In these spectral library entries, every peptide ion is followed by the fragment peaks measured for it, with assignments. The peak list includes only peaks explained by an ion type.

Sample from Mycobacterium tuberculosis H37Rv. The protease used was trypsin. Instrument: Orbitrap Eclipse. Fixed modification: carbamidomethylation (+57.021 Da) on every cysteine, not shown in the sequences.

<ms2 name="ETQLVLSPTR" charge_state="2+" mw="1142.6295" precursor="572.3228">
<mz_values>175.119 185.092 185.165 212.104 213.087 213.160 214.155 230.114 242.150 341.147 343.199 356.194 359.158 373.220 448.273 454.231 460.253 472.242 553.302 672.405 785.487 896.522 913.547</mz_values>
<intensity_values>188 80 65 40 71 38 63 107 51 599 40 104 220 209 165 266 723 149 77 999 640 67 212</intensity_values>
<ann>"y1" "internal SP" "internal LV-CO" "internal TQ-H2O" "b2-H2O" "internal LV" "internal QL-CO" "internal TQ" "internal QL" "b3-H2O" "internal TQL" "y3-NH3" "b3" "y3" "y8-H2O++" "b4-H2O" "y4" "b4" "b5-H2O" "y6" "y7" "y8-NH3" "y8"</ann>
</ms2>
How sure: firm, 99%